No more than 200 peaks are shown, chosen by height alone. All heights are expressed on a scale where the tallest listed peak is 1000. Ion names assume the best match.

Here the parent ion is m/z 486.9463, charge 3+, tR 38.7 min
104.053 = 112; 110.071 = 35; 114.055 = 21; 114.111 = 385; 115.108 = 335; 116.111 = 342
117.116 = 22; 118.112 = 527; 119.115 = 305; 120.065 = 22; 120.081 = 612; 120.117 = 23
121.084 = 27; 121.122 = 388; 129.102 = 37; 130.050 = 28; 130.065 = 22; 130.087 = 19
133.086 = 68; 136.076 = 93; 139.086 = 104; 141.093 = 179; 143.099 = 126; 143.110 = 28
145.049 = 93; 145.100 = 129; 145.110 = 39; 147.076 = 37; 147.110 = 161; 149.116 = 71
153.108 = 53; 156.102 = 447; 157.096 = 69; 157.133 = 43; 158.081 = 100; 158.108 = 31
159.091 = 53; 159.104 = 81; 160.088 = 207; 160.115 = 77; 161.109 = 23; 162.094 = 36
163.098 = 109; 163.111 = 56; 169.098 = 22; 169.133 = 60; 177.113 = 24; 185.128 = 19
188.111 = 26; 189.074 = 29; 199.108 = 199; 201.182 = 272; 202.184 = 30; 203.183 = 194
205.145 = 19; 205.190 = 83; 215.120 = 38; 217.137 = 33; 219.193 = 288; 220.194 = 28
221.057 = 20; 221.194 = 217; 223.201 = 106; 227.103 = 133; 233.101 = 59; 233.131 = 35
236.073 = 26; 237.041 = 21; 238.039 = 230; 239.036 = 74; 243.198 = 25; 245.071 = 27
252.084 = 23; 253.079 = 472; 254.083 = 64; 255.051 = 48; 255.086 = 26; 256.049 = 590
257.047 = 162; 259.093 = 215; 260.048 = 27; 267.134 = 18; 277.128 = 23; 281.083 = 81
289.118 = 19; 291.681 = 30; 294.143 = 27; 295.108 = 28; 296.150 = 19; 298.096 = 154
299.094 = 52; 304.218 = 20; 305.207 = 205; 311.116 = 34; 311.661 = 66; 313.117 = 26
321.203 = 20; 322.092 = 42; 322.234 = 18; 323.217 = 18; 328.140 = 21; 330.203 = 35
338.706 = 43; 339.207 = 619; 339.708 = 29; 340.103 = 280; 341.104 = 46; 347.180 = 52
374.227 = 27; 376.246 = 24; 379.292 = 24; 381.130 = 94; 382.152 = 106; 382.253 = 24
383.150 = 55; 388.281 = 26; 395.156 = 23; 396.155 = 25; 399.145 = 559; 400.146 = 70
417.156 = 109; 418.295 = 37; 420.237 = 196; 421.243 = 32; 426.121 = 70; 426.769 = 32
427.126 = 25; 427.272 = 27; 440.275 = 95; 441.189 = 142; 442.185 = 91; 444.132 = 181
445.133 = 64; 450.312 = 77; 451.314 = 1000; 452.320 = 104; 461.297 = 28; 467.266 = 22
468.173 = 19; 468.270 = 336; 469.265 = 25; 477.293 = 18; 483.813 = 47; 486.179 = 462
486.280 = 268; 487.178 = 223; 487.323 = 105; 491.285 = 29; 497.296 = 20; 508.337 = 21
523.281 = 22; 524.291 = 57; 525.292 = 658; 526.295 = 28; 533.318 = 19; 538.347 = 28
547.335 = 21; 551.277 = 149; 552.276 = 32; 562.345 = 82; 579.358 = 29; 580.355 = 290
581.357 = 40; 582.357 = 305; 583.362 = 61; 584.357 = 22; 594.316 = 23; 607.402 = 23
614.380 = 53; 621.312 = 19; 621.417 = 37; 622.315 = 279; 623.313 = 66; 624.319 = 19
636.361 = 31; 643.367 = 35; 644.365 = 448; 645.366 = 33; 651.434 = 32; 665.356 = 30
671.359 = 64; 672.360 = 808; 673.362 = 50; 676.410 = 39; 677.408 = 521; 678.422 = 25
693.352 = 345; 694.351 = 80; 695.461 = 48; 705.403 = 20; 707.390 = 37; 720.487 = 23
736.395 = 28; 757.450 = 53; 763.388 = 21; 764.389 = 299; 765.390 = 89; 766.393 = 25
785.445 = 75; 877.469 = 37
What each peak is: 104.053: imm M | 114.111: reporter ion | 115.108: reporter ion | 116.111: reporter ion | 117.116: reporter ion | 118.112: reporter ion | 119.115: reporter ion | 120.117: reporter ion | 121.122: reporter ion | 291.681: y2²⁺ | 420.237: b1 | 421.243: b1 M+1 | 451.314: y1 | 452.320: y1 M+1 | 523.281: a2 | 551.277: b2 | 552.276: b2 M+1 | 582.357: y2 | 583.362: y2 M+1 | 594.316: a3 | 622.315: b3 | 623.313: b3 M+1 | 624.319: b3 M+2 | 665.356: a4 | 693.352: b4 | 694.351: b4 M+1 | 736.395: a5 | 764.389: b5 | 765.390: b5 M+1 | 766.393: b5 M+2 | 877.469: b6
Rank 1: (itraq8)-DMAAALMK(itraq8)
Probability: 0.99
Modifications: an iTRAQ 8-plex tag on the N-terminus and an iTRAQ 8-plex tag on K8; Theoretical neutral mass: 1457.8196 Da; Precursor mass error: -1.7 ppm; Share of listed intensity explained: 25%; Backbone bonds with an ion: 7 of 7; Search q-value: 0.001; From protein: N-acetyl-D-glucosamine kinase (C7M84_004129, A0A3R7MI86); Location: 45-52; Protein's organism: Penaeus vannamei; Observed mass: 1457.817 Da; Stretches of unproven order: none

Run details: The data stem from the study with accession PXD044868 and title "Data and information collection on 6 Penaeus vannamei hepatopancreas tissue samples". This sample is of Penaeus vannamei origin. Conditions of this sample: material: hepatopancreas; treatment: white spot syndrome virus infection; time: 12 h post infection. Proteins were subjected to digestion with trypsin. The spectra were recorded on Q Exactive HF.